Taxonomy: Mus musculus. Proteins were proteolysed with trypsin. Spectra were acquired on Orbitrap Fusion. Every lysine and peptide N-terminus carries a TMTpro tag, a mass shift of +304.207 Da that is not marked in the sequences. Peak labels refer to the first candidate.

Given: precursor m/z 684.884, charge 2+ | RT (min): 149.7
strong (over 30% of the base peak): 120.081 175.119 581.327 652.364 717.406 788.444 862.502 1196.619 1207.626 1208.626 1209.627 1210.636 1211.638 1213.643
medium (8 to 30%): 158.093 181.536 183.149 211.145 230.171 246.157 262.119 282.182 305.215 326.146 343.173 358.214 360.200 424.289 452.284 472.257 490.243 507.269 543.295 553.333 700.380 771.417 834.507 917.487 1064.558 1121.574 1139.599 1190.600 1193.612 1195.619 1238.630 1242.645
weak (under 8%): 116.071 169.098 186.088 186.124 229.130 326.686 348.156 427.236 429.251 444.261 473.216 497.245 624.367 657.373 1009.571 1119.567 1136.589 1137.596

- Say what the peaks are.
  788.44 (y7) | 652.36 (b3) | 175.12 (y1) | 581.33 (b2) | 717.41 (y6) | 862.50 (b5) | 120.08 (immonium F) | 700.38 (y6-NH3) | 343.17 (y3-NH3) | 211.15 (PL internal) | 472.26 (PLFN internal) | 183.15 (PL-CO internal) | 543.30 (PLFNA internal) | 452.28 (b1) | 246.16 (y2) | 917.49 (y8) | 424.29 (a1) | 358.21 (PLF internal) | 360.20 (y3) | 771.42 (y7-NH3) | 507.27 (y4) | 490.24 (y4-NH3) | 158.09 (y1-NH3) | 262.12 (FN internal) | 305.22 (cleaved tag) | 834.51 (a5) | 553.33 (a2) | 282.18 (APL internal) | 229.13 (y2-NH3) | 624.37 (a3) | 186.09 (NA internal) | 169.10 (AP internal) | 1009.57 (b6) | 429.25 (APLF internal)

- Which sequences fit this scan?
  FEAPLFNAR (confident, 99%)